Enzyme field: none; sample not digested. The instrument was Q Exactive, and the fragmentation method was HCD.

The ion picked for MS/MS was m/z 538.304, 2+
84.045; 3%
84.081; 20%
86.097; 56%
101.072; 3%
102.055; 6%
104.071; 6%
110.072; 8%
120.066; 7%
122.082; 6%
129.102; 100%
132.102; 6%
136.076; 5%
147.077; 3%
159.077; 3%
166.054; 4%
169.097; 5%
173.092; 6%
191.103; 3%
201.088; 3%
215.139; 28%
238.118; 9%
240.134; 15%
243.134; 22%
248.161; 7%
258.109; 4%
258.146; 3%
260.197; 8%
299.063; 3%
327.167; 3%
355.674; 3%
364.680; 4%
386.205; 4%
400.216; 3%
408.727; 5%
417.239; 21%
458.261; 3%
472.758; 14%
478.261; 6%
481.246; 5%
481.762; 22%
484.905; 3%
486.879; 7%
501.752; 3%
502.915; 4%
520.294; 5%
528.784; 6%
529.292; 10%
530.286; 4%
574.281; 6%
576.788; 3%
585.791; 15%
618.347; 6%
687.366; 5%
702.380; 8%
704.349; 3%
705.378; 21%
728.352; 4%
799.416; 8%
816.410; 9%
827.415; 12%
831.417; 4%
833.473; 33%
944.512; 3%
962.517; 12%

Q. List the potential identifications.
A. IEKSTQEKL
Est. probability: 0.99

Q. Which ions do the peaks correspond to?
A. {"84.045": "immonium E-18", "84.081": "immonium K-17", "86.097": "immonium L/I", "101.072": "immonium Q", "102.055": "immonium E", "132.102": "y1", "215.139": "a2", "240.134": "internal EK-18", "243.134": "b2", "258.109": "internal QE", "258.146": "internal EK", "260.197": "y2", "386.205": "internal QEK", "408.727": "y7-17^2+", "417.239": "y7^2+", "458.261": "b4", "472.758": "b8^2+", "481.762": "y8^2+", "618.347": "y5", "687.366": "b6", "705.378": "y6", "816.410": "b7", "833.473": "y7", "944.512": "b8", "962.517": "y8"}